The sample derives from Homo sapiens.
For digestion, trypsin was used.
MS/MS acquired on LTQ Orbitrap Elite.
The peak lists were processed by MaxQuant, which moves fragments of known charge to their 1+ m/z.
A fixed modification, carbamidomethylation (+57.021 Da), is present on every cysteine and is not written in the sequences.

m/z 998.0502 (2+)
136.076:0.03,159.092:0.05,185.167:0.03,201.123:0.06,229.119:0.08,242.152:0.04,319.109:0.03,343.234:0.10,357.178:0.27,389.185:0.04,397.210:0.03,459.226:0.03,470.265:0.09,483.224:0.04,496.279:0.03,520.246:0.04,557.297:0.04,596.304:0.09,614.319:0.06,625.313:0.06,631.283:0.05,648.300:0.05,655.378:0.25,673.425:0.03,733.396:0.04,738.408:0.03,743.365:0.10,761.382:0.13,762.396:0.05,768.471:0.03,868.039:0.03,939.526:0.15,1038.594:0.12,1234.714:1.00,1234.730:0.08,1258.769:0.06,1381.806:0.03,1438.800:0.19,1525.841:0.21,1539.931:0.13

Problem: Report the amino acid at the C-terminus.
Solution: Lysine, i.e. K.

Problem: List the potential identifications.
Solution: DLQLSGFPVVGNLPSQPVK
Assignment confidence: confident
Competing matches: none in contention

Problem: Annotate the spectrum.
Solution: a2 (201.123), b2 (229.119), int LQ (242.152), y3 (343.234), b3 (357.178), int SGFP (389.185), b4 (470.265), b5 (557.297), b6-H2O (596.304), b6 (614.319), y6 (655.378), b7-H2O (743.365), b7 (761.382), y7 (768.471), y9 (939.526), y10 (1038.594), y12 (1234.714), y13 (1381.806), y14 (1438.800), y15 (1525.841)

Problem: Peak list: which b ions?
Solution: b2, b3, b4, b5, b6 and b7.